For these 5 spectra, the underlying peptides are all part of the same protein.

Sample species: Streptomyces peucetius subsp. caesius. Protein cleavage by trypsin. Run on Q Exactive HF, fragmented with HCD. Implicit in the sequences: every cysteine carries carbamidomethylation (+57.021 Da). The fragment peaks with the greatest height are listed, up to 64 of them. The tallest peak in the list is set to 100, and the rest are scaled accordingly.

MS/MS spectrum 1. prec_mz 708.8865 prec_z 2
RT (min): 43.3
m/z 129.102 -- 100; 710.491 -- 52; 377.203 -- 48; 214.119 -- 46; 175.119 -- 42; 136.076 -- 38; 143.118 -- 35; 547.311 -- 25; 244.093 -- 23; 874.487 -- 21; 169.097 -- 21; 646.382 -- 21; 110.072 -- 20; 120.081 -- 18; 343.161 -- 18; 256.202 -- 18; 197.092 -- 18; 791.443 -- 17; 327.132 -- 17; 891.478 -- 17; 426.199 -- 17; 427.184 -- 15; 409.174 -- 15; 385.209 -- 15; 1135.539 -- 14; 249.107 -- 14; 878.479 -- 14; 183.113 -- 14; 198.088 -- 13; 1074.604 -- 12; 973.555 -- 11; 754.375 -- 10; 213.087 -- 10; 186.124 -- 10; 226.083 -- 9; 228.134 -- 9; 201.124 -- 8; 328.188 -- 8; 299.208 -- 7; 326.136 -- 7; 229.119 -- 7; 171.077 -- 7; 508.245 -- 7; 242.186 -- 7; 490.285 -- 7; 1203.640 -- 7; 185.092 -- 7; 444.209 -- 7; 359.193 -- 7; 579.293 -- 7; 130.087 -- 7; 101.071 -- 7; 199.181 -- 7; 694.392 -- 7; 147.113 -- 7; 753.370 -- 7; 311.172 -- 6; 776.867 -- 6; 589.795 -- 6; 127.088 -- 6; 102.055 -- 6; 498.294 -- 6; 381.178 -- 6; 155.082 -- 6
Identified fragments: y(2) = 249.107; y(3) = 377.203; y(4) = 490.285; y(5) = 547.311; y(6) = 646.382; y(8) = 874.487; y(9) = 973.555; y(10) = 1074.604; y(11) = 1203.640; b(2) = 214.119; b(3) = 343.161; b(4) = 444.209; y(3)-H2O = 359.193; b(2)-NH3 = 197.092; b(3)-NH3 = 326.136; b(4)-H2O = 426.199; b(4)-NH3 = 427.184; b(7)-H2O = 753.370; a(2) = 186.124; int GIK = 299.208; int VDI = 328.188; int DIVG = 385.209; imm(E) = 102.055
Peptide call: VNETVDIVGIKTE (0.99)

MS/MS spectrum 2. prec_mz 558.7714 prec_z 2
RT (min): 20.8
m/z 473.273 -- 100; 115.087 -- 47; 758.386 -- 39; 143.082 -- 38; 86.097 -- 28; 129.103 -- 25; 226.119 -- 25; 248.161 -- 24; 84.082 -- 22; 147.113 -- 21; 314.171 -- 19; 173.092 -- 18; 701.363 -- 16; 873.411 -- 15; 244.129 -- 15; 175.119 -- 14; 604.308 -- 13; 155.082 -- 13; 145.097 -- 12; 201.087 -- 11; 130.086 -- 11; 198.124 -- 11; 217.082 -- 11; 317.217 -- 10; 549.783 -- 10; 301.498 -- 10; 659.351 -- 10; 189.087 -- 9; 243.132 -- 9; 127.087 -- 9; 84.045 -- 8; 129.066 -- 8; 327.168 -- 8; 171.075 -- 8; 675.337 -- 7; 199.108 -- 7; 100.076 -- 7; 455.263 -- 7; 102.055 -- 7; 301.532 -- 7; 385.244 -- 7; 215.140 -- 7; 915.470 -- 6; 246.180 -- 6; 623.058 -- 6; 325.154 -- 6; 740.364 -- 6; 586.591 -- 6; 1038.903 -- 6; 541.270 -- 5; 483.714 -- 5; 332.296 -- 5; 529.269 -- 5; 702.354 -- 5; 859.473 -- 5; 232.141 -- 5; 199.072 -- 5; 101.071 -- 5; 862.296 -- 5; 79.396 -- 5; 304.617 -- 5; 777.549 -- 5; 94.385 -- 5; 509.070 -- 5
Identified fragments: y(1) = 147.113; y(2) = 248.161; y(4) = 473.273; y(5) = 604.308; y(6) = 701.363; y(7) = 758.386; y(8) = 873.411; b(2) = 143.082; b(3) = 244.129; y(1)-H2O = 129.103; y(1)-NH3 = 130.086; y(4)-H2O = 455.263; y(7)-H2O = 740.364; b(3)-H2O = 226.119; a(2) = 115.087; int GP-CO = 127.087; int AT-CO = 145.097; int GP = 155.082; int AT = 173.092; int TD-CO = 189.087; int TD-H2O = 199.072; int TD = 217.082; int PQT = 327.168; imm(Q-NH3) = 84.045; imm(K-NH3) = 84.082; imm(Q) = 101.071
Peptide call: AATDGPMPQTK (0.99)

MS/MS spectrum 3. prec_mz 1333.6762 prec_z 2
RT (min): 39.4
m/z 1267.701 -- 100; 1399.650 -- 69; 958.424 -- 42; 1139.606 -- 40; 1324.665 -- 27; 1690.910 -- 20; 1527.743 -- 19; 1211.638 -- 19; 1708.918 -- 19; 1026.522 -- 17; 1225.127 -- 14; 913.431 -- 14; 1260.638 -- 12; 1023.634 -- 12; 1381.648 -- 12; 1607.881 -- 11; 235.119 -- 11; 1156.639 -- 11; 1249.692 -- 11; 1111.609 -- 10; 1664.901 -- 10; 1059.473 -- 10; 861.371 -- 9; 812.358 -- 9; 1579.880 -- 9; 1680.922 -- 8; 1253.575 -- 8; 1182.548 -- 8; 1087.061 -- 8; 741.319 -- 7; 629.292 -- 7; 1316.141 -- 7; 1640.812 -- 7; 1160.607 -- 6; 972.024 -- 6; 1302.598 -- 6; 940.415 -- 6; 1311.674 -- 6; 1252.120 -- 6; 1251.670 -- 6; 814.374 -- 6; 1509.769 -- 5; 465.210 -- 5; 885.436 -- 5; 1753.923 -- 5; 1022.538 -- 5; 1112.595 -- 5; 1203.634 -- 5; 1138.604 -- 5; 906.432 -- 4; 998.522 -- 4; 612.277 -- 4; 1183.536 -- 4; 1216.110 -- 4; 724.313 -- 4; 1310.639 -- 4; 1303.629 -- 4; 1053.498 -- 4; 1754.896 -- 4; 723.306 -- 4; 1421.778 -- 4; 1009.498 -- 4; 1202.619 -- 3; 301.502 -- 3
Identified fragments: y(6) = 724.313; y(7) = 861.371; y(8) = 958.424; y(9) = 1059.473; y(12) = 1302.598; y(13) = 1399.650; y(14) = 1527.743; y(15) = 1640.812; y(16) = 1753.923; y(22)^2 = 1211.638; b(5) = 629.292; b(7) = 814.374; b(8) = 913.431; b(9) = 1026.522; b(10) = 1139.606; b(11) = 1267.701; b(13) = 1421.778; b(15) = 1607.881; b(16) = 1708.918; b(18)^2 = 972.024; b(19)^2 = 1022.538; b(20)^2 = 1087.061; b(21)^2 = 1160.607; b(22)^2 = 1225.127; b(23)^2 = 1260.638; y(8)-H2O = 940.415; y(13)-H2O = 1381.648; y(22)-H2O^2 = 1202.619; b(9)-NH3 = 1009.498; b(11)-H2O = 1249.692; b(16)-H2O = 1690.910; b(22)-H2O^2 = 1216.110; b(23)-NH3^2 = 1252.120; a(9) = 998.522; a(10) = 1111.609; a(15) = 1579.880; a(16) = 1680.922; prec-H2O^2 = 1324.665; int PH = 235.119; int PHTE = 465.210; int PHTEF = 612.277; int PHTEFE = 741.319
Peptide call: EDVERGQVIIKPGSVTPHTEFEAQ (0.99)

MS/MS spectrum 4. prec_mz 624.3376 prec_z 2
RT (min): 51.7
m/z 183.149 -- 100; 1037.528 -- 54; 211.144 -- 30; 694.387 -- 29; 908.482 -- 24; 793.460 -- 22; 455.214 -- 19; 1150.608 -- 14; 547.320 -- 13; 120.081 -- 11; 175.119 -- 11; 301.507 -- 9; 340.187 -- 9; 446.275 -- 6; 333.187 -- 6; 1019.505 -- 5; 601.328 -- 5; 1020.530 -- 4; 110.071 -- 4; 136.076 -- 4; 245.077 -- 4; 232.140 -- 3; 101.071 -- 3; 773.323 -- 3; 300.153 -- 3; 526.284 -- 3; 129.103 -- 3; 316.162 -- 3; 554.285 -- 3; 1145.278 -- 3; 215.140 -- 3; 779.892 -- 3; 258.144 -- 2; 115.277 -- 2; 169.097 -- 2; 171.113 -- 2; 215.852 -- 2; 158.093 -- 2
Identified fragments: y(1) = 175.119; y(2) = 232.140; y(3) = 333.187; y(4) = 446.275; y(5) = 547.320; y(6) = 694.387; y(7) = 793.460; y(8) = 908.482; y(9) = 1037.528; y(10) = 1150.608; b(2) = 211.144; b(3) = 340.187; b(4) = 455.214; b(5) = 554.285; y(1)-NH3 = 158.093; y(3)-NH3 = 316.162; y(9)-H2O = 1019.505; a(2) = 183.149; a(5) = 526.284; int TI = 215.140; int ED = 245.077; imm(F) = 120.081
Peptide call: PIEDVFTITGR (0.99)

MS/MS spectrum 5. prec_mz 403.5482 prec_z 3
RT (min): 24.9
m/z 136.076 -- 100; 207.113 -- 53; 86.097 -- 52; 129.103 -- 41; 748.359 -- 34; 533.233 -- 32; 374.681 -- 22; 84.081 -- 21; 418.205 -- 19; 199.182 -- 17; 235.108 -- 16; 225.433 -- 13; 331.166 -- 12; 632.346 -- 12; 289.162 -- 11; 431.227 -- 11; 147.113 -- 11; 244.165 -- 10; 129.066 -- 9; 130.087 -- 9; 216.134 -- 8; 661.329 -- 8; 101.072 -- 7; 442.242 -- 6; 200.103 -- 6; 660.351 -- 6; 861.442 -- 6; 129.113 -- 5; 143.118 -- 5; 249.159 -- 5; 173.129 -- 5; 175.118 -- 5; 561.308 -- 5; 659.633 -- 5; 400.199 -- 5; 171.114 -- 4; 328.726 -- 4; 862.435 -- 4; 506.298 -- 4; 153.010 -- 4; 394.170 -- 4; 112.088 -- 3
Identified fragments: y(1) = 175.118; y(3) = 289.162; y(4) = 418.205; y(5) = 533.233; y(6) = 661.329; y(6)^2 = 331.166; y(7) = 748.359; y(7)^2 = 374.681; y(8) = 861.442; y(8)^2 = 431.227; b(2) = 235.108; y(4)-H2O = 400.199; a(2) = 207.113; int SK = 216.134; imm(K-NH3) = 84.081; imm(L/I) = 86.097; imm(R-NH3) = 112.088; imm(R) = 129.113; imm(Y) = 136.076
Peptide call: AYILSKDEGGR (0.99)

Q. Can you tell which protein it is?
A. Elongation factor Tu (tuf, A0ABY6ICY7).

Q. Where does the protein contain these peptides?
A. AATDGPMPQTK (109-119), PIEDVFTITGR (216-226), VNETVDIVGIKTE (241-253), EDVERGQVIIKPGSVTPHTEFEAQ (288-311), AYILSKDEGGR (312-322).

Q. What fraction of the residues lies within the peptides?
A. In residues: 70 of 397, or 18%.